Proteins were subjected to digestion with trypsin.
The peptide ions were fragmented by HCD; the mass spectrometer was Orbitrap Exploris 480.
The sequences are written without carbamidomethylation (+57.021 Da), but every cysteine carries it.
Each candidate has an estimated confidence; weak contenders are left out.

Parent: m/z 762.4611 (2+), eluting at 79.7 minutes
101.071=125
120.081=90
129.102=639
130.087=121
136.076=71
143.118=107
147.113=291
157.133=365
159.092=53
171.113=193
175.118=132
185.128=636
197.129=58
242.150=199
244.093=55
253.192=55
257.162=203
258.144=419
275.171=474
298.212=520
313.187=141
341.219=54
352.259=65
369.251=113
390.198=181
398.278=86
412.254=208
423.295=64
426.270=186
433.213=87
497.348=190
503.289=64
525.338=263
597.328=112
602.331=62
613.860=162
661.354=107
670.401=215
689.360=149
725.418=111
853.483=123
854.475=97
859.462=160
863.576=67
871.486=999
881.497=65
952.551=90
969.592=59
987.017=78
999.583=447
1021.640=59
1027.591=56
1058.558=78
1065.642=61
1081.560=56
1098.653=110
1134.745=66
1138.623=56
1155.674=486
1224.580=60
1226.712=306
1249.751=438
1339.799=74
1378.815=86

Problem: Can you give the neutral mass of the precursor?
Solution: Mass (neutral) 1522.908 Da, computed as (m/z − 1.00728) × 2.

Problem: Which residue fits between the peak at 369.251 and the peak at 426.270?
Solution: The difference is 57.019, which corresponds to glycine (G), residue mass 57.021.

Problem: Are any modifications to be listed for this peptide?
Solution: None.

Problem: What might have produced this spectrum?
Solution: ALLAGVKPLGTLDQK
Posterior probability: 0.99

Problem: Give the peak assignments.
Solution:
  871.486 y8
  129.102 y1-H2O
  185.128 b2
  298.212 b3
  1155.674 y11
  275.171 y2
  999.583 y9
  1249.751 b13
  258.144 y2-NH3
  157.133 a2
  1226.712 y12
  147.113 y1
  525.338 b6
  670.401 y13 2+
  257.162 y2-H2O
  497.348 a6
  426.270 b5
  390.198 y3
  613.860 y12 2+
  101.071 imm Q
  853.483 y8-H2O
  130.087 y1-NH3
  369.251 b4
  597.328 int PLGTLD
  1098.653 y10
  661.354 y6
  398.278 a5
  1339.799 y13
  863.576 b9
  1021.640 b11
  244.093 int DQ
  341.219 int LAGV
Likely interfering peptide: VAAAYGNRPLGEGGIGLSGGEALR (3+), giving b2 171.113, y1 175.118, b3 242.150, b4 313.187, y7 689.360, y9 859.462